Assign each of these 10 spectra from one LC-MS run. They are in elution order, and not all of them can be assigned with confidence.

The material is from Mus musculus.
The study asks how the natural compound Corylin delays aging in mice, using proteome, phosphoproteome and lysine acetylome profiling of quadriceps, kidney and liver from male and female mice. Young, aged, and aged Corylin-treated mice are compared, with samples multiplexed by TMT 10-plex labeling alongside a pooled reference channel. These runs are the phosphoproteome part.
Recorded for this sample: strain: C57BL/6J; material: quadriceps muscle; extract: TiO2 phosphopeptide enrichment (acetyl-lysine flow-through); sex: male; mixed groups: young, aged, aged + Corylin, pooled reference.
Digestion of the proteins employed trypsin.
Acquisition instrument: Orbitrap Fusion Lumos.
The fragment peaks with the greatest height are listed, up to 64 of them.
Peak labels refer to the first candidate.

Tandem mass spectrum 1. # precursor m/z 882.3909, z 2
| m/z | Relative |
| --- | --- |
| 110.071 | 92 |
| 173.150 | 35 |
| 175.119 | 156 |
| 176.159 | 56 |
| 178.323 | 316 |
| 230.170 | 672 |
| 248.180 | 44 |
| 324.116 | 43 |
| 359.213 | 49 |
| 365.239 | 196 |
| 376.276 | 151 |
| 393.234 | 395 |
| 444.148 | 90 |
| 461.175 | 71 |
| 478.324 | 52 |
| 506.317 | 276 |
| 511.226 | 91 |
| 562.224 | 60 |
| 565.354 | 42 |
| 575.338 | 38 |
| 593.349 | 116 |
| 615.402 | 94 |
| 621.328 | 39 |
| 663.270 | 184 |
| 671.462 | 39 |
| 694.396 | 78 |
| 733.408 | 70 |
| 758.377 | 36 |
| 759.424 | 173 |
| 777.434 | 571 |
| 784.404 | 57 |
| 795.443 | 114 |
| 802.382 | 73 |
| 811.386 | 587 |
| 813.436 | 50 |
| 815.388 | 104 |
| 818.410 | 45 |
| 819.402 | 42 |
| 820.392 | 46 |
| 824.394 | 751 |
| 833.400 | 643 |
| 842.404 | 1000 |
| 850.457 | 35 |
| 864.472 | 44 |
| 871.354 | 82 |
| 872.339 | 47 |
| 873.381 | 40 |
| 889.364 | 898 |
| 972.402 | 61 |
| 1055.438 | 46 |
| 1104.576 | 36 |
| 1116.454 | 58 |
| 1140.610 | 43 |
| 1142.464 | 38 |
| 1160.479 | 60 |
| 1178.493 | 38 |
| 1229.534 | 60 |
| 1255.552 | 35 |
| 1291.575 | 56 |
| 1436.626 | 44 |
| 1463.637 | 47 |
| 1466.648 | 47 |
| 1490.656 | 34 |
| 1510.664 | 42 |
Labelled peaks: 175.119: y1 | 324.116: y2 | 461.175: y3 | 562.224: y4 | 663.270: y5 | 889.364: y7 | 393.234: b1 | 506.317: b2 | 593.349: b3 | 694.396: b4 | 444.148: y3-NH3 | 871.354: y7-H2O | 872.339: y7-NH3 | 972.402: y8-H3PO4 | 1160.479: y10-H3PO4 | 575.338: b3-H2O | 777.434: b5-H3PO4 | 1104.576: b8-H3PO4 | 365.239: a1 | 478.324: a2 | 565.354: a3 | 833.400: precursor-H3PO4++ | 873.381: precursor-H2O++ | 110.071: Imm-H | 230.170: tag ion
Best candidate: (+229.16)-YLSTT(+79.97)PETTHC(+45.99)R [99%]
Measured neutral mass: 1762.767 Da

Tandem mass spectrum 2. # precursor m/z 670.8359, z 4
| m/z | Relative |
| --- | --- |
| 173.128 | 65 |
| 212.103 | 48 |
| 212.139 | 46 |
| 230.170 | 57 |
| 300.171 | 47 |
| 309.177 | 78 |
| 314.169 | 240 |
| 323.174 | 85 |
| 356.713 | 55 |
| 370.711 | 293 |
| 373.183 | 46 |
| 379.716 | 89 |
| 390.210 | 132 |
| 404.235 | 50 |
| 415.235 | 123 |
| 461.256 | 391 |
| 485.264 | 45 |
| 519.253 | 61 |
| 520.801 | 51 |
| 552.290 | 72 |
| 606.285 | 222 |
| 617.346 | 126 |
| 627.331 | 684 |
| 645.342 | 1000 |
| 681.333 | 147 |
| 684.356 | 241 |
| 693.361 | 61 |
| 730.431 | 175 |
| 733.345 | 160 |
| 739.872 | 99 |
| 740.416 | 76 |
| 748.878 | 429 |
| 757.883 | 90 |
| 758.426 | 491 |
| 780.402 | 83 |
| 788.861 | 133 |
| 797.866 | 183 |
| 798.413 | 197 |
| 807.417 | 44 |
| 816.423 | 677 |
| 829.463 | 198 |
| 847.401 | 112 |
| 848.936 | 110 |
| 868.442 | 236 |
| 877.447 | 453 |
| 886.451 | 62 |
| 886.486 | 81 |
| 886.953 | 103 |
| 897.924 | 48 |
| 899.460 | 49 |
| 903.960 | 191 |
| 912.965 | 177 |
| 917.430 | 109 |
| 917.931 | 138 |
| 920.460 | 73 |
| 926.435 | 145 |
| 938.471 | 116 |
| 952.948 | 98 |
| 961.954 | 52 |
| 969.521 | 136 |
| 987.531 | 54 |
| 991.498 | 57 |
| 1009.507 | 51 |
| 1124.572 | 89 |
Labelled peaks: 390.210: y4 | 519.253: y5 | 606.285: y6 | 816.423: y8 | 733.345: y13++ | 797.866: y14++ | 847.401: y15++ | 897.924: y16++ | 926.435: y17++ | 961.954: y18++ | 404.235: b2 | 461.256: b3 | 645.342: b5 | 758.426: b6 | 829.463: b7 | 886.486: b8 | 987.531: b9 | 373.183: y4-NH3 | 798.413: y8-H2O | 899.460: y9-H3PO4 | 1124.572: y11-H3PO4 | 684.356: y13-H3PO4++ | 748.878: y14-H3PO4++ | 788.861: y14-H2O++ | 848.936: y16-H3PO4++ | 877.447: y17-H3PO4++ | 917.430: y17-H2O++ | 912.965: y18-H3PO4++ | 952.948: y18-H2O++ | 627.331: b5-H2O | 740.416: b6-H2O | 969.521: b9-H2O | 617.346: a5 | 730.431: a6 | 230.170: tag ion | 917.931: y17-H2O++ isotope
Best candidate: (+229.16)-SSGPSLAGTVESRPQT(+79.97)PLSEASGR [98%]
Measured neutral mass: 2679.314 Da

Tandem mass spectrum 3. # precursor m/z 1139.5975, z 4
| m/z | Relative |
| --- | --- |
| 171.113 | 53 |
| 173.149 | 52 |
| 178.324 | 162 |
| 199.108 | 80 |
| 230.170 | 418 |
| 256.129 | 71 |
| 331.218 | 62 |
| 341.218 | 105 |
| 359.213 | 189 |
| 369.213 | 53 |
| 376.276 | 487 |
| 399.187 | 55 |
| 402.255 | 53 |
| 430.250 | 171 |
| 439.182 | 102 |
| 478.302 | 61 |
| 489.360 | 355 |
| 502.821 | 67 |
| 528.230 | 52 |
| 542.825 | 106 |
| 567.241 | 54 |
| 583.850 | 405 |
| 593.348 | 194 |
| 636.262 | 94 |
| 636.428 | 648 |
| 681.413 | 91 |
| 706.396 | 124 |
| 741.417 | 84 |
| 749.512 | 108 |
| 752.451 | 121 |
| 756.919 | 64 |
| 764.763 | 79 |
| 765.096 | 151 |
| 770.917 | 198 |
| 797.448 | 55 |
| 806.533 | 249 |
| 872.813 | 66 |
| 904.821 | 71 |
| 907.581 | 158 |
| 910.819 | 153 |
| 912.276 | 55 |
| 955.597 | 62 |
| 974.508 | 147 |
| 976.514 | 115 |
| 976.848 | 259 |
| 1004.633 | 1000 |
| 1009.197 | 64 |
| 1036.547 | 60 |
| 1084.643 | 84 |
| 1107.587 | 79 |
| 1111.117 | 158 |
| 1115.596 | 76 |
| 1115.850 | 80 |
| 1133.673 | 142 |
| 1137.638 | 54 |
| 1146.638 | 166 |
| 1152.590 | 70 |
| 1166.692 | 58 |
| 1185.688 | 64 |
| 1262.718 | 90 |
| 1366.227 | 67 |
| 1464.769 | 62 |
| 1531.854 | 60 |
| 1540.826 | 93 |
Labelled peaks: 376.276: y1 | 489.360: y2 | 636.428: y3 | 749.512: y4 | 806.533: y5 | 907.581: y6 | 1004.633: y7 | 502.821: y7++ | 1133.673: y8 | 1262.718: y9 | 1531.854: y12 | 359.213: b1 | 430.250: b2 | 955.597: b5 | 478.302: b5++ | 1166.692: b7-H3PO4 | 583.850: b7-H3PO4++ | 331.218: a1 | 402.255: a2 | 171.113: int. GI | 199.108: int. PT | 256.129: int. PTG | 369.213: int. PTGI | 399.187: int. PTAE | 439.182: int. PPED | 528.230: int. PTAEE | 567.241: int. PPEDQ | 681.413: int. EPPK(+229.16) | 752.451: int. PPK(+229.16)EA | 230.170: tag ion
Best candidate: (+229.16)-EAPAK(+229.16)QT(+79.97)PEEPPK(+229.16)EAPPEDQSPTAEEPTGIFLK(+229.16) [90%]
Measured neutral mass: 4554.361 Da

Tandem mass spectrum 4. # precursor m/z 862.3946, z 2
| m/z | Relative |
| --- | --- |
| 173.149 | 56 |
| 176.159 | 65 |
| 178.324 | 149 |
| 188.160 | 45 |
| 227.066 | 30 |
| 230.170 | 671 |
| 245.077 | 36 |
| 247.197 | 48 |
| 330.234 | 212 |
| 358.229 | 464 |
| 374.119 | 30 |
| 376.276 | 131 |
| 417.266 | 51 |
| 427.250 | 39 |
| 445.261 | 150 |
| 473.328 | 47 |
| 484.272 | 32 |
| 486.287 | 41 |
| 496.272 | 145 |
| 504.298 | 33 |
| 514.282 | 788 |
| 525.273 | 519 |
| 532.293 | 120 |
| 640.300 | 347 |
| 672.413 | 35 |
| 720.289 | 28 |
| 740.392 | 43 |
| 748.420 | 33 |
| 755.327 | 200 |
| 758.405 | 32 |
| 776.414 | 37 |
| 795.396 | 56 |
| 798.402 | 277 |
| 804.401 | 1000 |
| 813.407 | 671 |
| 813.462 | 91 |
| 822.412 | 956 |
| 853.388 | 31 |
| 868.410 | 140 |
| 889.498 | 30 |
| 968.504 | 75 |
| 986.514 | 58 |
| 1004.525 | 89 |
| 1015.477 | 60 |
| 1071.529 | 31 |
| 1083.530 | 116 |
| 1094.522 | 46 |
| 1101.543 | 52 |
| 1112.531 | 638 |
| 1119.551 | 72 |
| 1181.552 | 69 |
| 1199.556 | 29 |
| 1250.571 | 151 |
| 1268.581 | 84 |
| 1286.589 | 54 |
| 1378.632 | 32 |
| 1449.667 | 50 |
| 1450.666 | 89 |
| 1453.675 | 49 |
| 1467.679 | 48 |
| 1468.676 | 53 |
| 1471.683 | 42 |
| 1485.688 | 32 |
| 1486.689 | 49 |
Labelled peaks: 376.276: y1 | 525.273: y2 | 640.300: y3 | 755.327: y4 | 868.410: y5 | 1015.477: y6 | 1112.531: y7 | 358.229: b1 | 445.261: b2 | 1094.522: y7-H2O | 1181.552: y8-H3PO4 | 1268.581: y9-H3PO4 | 427.250: b2-H2O | 514.282: b3-H3PO4 | 758.405: b5-H3PO4 | 986.514: b7-H3PO4 | 1101.543: b8-H3PO4 | 330.234: a1 | 417.266: a2 | 813.407: precursor-H3PO4++ | 853.388: precursor-H2O++ | 230.170: tag ion
Best candidate: (+229.16)-QSS(+79.97)PFLDDC(+45.99)K(+229.16) [99%]
Measured neutral mass: 1722.775 Da

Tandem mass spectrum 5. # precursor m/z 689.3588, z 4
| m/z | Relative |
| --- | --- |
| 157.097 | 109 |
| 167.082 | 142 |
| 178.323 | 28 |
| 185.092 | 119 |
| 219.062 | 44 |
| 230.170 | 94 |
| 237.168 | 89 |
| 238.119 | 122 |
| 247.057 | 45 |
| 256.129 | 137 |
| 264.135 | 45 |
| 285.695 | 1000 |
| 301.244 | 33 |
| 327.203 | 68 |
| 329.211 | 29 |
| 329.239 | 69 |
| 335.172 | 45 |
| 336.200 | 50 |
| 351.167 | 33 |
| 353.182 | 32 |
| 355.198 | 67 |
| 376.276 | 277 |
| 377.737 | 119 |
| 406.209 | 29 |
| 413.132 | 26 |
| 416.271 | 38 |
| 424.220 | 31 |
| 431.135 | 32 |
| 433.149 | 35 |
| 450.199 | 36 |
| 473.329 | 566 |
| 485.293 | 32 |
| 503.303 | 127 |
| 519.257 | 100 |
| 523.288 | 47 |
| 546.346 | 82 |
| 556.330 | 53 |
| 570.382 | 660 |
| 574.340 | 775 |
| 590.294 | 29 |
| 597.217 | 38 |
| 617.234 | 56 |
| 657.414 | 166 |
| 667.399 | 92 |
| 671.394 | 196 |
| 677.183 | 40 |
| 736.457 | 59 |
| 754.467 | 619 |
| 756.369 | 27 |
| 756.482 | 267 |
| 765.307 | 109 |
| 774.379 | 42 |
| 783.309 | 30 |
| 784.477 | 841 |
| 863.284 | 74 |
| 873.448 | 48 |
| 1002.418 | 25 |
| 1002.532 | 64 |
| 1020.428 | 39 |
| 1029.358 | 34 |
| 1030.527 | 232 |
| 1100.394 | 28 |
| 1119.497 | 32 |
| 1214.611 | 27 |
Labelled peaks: 376.276: y1 | 473.329: y2 | 237.168: y2++ | 570.382: y3 | 285.695: y3++ | 657.414: y4 | 329.211: y4++ | 754.467: y5 | 377.737: y5++ | 329.239: b1 | 416.271: b2 | 503.303: b3 | 574.340: b4 | 671.394: b5 | 784.477: b6 | 1030.527: b8 | 1214.611: b10 | 736.457: y5-H2O | 485.293: b3-H2O | 556.330: b4-H2O | 301.244: a1 | 546.346: a4 | 756.482: a6 | 1002.532: a8 | 157.097: int. PS-CO | 167.082: int. PS-H2O | 185.092: int. PS | 219.062: int. PC(+45.99)-CO | 238.119: int. SAP-H2O | 247.057: int. PC(+45.99) | 256.129: int. SAP | 353.182: int. PAPS | 355.198: int. PSAV | 424.220: int. PAPSA | 433.149: int. PS(+79.97)PA | 523.288: int. PAPSAV | 617.234: int. PSPS(+79.97)PA | 230.170: tag ion
Best candidate: (+229.16)-VSSAPIPC(+45.99)PSPS(+79.97)PAPSAVPSPPK(+229.16) [70%]; alternatively (+229.16)-VSSAPIPC(+45.99)PSPSPAPS(+79.97)AVPSPPK(+229.16) [20%]; alternatively (+229.16)-VSSAPIPC(+45.99)PS(+79.97)PSPAPSAVPSPPK(+229.16) [5%]
Measured neutral mass: 2753.406 Da

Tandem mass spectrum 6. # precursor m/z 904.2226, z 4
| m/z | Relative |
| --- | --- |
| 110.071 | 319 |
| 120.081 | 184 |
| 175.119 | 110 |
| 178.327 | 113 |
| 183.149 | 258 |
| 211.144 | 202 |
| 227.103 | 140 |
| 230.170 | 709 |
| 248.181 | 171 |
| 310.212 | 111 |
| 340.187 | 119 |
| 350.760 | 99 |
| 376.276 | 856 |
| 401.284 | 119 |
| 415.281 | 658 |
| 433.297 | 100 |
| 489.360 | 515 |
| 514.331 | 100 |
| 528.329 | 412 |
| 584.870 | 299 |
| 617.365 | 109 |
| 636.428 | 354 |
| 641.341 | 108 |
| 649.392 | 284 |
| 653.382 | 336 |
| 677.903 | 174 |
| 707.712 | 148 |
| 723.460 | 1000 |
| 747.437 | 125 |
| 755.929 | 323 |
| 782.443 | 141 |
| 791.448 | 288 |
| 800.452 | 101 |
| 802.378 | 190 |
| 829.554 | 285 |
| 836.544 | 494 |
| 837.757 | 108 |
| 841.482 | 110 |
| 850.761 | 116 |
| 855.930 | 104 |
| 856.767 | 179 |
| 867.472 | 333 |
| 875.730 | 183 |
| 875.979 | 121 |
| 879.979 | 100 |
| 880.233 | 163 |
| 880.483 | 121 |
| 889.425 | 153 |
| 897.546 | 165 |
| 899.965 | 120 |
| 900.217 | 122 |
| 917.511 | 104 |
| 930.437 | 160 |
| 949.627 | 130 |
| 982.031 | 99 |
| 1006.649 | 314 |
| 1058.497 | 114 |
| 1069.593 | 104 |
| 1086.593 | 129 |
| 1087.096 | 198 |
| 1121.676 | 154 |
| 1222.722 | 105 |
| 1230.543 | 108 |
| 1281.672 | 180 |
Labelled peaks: 376.276: y1 | 489.360: y2 | 636.428: y3 | 723.460: y4 | 836.544: y5 | 949.627: y6 | 1006.649: y7 | 350.760: b2++ | 829.554: b3 | 415.281: b3++ | 528.329: b5++ | 584.870: b6++ | 649.392: b7++ | 677.903: b8++ | 800.452: b11++ | 791.448: b11-H2O++ | 899.965: precursor-NH3++++ | 227.103: int. EP | 340.187: int. IEP | 110.071: Imm-H | 120.081: Imm-F | 230.170: tag ion | 900.217: precursor-NH3++++ isotope
Best candidate: (+229.16)-K(+229.16)IEPELEGSSAVTS(+79.97)HDSSTNGLISFIK(+229.16) [20%]; alternatively (+229.16)-K(+229.16)IEPELEGSS(+79.97)AVTSHDSSTNGLISFIK(+229.16) [20%]; alternatively (+229.16)-K(+229.16)IEPELEGS(+79.97)SAVTSHDSSTNGLISFIK(+229.16) [15%]; alternatively (+229.16)-K(+229.16)IEPELEGSSAVTSHDS(+79.97)STNGLISFIK(+229.16) [15%]
Measured neutral mass: 3612.861 Da

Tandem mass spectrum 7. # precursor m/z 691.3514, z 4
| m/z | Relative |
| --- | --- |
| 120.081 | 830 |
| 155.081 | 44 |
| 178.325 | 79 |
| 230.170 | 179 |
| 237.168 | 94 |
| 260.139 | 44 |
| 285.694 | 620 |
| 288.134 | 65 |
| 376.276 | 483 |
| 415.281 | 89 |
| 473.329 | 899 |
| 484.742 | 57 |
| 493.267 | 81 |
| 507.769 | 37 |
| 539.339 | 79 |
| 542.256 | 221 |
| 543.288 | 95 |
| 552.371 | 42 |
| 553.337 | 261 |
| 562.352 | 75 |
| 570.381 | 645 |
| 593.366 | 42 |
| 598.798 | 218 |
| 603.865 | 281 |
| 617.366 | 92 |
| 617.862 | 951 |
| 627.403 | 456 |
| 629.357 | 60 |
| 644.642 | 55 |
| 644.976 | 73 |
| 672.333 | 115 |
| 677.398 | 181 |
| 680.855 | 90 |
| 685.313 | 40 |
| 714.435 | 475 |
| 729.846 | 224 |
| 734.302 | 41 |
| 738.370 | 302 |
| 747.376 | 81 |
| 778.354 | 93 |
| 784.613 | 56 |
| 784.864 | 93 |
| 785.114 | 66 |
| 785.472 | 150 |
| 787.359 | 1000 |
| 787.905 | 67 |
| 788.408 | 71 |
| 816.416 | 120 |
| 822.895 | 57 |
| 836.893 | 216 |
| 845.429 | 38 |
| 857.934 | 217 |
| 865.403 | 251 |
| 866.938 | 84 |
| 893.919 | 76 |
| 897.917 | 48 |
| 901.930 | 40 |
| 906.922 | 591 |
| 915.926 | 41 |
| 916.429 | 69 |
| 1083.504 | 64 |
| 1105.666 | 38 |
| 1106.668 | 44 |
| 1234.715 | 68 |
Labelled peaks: 376.276: y1 | 473.329: y2 | 237.168: y2++ | 570.381: y3 | 285.694: y3++ | 627.403: y4 | 714.435: y5 | 785.472: y6 | 484.742: b6++ | 1083.504: b7 | 542.256: b7++ | 598.798: b8++ | 672.333: b9++ | 729.846: b10++ | 787.359: b11++ | 836.893: b12++ | 865.403: b13++ | 915.926: b14++ | 552.371: y3-H2O | 629.357: b4-H3PO4 | 493.267: b7-H3PO4++ | 680.855: b10-H3PO4++ | 738.370: b11-H3PO4++ | 778.354: b11-H2O++ | 787.905: b12-H3PO4++ | 816.416: b13-H3PO4++ | 866.938: b14-H3PO4++ | 906.922: b14-H2O++ | 155.081: int. GP | 120.081: Imm-F | 230.170: tag ion | 788.408: b12-H3PO4++ isotope | 916.429: b14++ isotope
Best candidate: (+229.16)-SS(+79.97)RSQLDLFDDVGTFASGPPK(+229.16) [35%]; alternatively (+229.16)-SSRS(+79.97)QLDLFDDVGTFASGPPK(+229.16) [35%]; alternatively (+229.16)-S(+79.97)SRSQLDLFDDVGTFASGPPK(+229.16) [25%]
Measured neutral mass: 2761.376 Da

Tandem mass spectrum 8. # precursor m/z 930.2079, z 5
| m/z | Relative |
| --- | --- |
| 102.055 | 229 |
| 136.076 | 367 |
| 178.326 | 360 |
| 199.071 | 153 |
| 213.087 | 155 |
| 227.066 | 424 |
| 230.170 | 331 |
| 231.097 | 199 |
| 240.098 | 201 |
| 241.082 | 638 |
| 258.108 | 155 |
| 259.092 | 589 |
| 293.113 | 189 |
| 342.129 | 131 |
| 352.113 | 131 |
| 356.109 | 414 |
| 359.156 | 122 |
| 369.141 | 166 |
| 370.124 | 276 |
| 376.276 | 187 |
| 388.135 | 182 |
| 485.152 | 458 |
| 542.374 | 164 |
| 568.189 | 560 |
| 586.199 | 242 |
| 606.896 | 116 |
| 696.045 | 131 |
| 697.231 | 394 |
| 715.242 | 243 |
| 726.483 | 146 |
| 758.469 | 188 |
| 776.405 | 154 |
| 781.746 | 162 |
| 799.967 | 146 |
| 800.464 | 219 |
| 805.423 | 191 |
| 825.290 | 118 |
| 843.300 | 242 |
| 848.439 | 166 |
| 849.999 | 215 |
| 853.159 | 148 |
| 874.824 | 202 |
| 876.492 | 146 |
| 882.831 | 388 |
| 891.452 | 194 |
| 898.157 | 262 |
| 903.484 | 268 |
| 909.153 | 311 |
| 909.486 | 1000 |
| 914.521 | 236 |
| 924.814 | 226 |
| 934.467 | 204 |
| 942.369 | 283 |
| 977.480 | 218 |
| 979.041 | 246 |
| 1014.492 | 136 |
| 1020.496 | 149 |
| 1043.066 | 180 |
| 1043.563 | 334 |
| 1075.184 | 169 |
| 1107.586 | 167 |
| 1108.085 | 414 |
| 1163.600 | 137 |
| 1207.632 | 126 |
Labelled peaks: 376.276: y1 | 726.483: y4 | 542.374: y5++ | 606.896: y6++ | 799.967: y9++ | 1043.066: y13++ | 1107.586: y14++ | 227.066: b2-H3PO4 | 356.109: b3-H3PO4 | 485.152: b4-H3PO4 | 586.199: b5-H3PO4 | 715.242: b6-H3PO4 | 843.300: b7-H3PO4 | 942.369: b8-H3PO4 | 359.156: int. TEQ | 370.124: int. EEE-H2O | 388.135: int. EEE | 102.055: Imm-E | 136.076: Imm-Y | 230.170: tag ion | 800.464: y9++ isotope | 1043.563: y13++ isotope | 1108.085: y14++ isotope
Best candidate: (+42.01)-S(+79.97)DEETEQVEEQYEEEEEAQEEEEVQEEEK(+229.16)PRPK(+229.16) [90%]
Measured neutral mass: 4646.003 Da

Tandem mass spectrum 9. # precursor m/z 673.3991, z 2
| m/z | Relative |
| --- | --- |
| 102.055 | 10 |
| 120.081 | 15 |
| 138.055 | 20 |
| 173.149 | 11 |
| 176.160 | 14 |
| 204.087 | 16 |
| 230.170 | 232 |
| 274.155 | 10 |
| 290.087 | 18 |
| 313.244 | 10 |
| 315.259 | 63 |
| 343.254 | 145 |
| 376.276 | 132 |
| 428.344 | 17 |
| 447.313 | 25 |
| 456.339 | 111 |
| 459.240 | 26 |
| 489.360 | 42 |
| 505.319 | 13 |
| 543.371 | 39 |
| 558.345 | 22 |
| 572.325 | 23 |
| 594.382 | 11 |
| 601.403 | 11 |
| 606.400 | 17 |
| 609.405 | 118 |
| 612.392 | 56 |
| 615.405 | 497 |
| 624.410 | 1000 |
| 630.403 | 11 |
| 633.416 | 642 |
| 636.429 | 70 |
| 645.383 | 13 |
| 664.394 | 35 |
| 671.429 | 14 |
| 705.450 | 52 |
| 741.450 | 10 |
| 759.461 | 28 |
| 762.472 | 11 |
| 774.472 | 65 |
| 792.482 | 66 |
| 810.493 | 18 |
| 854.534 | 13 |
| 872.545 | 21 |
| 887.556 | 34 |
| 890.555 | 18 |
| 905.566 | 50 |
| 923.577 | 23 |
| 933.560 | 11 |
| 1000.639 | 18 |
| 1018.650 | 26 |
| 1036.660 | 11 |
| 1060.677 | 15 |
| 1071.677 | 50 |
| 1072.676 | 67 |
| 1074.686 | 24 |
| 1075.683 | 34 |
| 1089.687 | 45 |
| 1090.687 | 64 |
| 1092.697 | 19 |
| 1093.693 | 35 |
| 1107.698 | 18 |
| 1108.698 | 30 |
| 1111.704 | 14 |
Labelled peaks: 376.276: y1 | 489.360: y2 | 636.429: y3 | 343.254: b1 | 456.339: b2 | 543.371: b3 | 705.450: y4-H3PO4 | 792.482: y5-H3PO4 | 905.566: y6-H3PO4 | 612.392: b4-H3PO4 | 759.461: b5-H3PO4 | 872.545: b6-H3PO4 | 315.259: a1 | 428.344: a2 | 624.410: precursor-H3PO4++ | 664.394: precursor-H2O++ | 120.081: Imm-F | 230.170: tag ion
Best candidate: (+229.16)-LLSS(+79.97)FLK(+229.16) [80%]; alternatively (+229.16)-LISS(+79.97)FLK(+229.16) [20%]
Measured neutral mass: 1344.784 Da

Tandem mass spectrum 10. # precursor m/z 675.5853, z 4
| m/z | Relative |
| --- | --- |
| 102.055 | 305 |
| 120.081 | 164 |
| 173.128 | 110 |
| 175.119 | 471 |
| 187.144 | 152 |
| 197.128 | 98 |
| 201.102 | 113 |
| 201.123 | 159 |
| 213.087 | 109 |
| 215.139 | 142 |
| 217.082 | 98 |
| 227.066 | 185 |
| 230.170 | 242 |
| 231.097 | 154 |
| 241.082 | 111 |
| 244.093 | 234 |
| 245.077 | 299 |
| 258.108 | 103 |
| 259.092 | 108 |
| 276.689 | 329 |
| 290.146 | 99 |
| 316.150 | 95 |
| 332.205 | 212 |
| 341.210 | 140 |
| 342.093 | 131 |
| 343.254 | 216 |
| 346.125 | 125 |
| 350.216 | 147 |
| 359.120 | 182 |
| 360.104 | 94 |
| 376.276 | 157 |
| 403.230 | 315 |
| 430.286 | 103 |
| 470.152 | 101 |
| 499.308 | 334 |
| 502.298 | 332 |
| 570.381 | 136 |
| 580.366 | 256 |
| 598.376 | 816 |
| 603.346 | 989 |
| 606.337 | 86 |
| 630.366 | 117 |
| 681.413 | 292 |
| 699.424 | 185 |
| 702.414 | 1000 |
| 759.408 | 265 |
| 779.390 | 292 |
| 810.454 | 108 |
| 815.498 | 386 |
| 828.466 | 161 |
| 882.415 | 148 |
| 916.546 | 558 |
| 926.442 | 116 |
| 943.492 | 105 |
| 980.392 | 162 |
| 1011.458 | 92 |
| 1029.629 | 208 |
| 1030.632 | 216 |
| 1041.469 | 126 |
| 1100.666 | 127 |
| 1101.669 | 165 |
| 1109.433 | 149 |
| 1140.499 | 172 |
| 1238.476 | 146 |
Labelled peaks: 175.119: y1 | 290.146: y2 | 403.230: y3 | 502.298: y4 | 603.346: y5 | 702.414: y6 | 815.498: y7 | 916.546: y8 | 1029.629: y9 | 1100.666: y10 | 343.254: b1 | 430.286: b2 | 926.442: b6 | 1041.469: b7 | 499.308: b3-H3PO4 | 598.376: b4-H3PO4 | 699.424: b5-H3PO4 | 779.390: b5-H2O | 828.466: b6-H3PO4 | 943.492: b7-H3PO4 | 173.128: int. VT-CO | 187.144: int. LT-CO | 197.128: int. LT-H2O | 201.123: int. VT | 213.087: int. TE-H2O | 215.139: int. LT | 217.082: int. ED-CO | 227.066: int. ED-H2O | 231.097: int. TE | 244.093: int. DQ | 245.077: int. ED | 258.108: int. DAA | 342.093: int. DED-H2O | 346.125: int. TED | 359.120: int. DQD | 360.104: int. DED | 102.055: Imm-E | 230.170: tag ion | 1030.632: y9 isotope | 1101.669: y10 isotope
Best candidate: (+229.16)-LSS(+79.97)VTEDEDQDAALTIVTVLDR [95%]
Measured neutral mass: 2698.312 Da